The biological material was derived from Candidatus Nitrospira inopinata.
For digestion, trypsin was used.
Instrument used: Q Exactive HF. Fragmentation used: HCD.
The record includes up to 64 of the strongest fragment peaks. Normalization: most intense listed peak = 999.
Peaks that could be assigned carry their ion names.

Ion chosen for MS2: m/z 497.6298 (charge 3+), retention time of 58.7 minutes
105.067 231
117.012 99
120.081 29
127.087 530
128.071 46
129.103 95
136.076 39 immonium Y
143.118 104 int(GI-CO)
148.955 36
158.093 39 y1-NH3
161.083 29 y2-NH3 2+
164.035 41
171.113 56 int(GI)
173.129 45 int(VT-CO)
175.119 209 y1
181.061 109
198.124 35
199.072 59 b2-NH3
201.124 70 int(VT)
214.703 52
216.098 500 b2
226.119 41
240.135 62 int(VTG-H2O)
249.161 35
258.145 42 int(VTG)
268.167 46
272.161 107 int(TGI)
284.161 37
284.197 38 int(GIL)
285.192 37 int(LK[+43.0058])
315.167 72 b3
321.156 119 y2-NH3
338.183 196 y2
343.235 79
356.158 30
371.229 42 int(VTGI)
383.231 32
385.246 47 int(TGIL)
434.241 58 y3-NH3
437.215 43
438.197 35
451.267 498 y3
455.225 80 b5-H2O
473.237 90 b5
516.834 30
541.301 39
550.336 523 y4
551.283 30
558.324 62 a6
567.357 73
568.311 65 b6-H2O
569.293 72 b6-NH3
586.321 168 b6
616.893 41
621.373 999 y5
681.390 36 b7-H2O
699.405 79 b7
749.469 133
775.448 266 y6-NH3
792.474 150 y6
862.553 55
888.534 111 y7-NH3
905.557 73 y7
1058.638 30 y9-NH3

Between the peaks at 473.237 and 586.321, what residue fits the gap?
The peaks are 113.084 apart, matching leucine or isoleucine (L/I) with residue mass 113.084.

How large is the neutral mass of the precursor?
1489.868 Da = 3 × (m/z − 1.00728).

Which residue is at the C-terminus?
R, that is, arginine.

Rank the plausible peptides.
SQVTGILK[+43.0058]AVLYR [0.90]

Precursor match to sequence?
Theoretical m/z 497.6278; mass error +4.0 ppm.